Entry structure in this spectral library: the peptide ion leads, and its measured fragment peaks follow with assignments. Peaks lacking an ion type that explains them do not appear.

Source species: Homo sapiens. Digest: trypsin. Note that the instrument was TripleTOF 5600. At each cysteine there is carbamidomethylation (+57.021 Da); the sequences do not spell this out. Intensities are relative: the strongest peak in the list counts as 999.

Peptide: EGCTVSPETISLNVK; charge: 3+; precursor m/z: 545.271
86.097 182 Imm-L/I
227.100 146 internal PE
329.094 192 b3-H2O
360.227 182 y3
473.316 223 y4
491.780 219 y9-H2O^2
560.336 999 y5
634.239 146 b6
673.411 269 y6
757.444 119 y7-NH3
774.460 255 y7
885.509 182 y8-H2O
903.507 146 y8
1000.575 228 y9
Probability: 0.99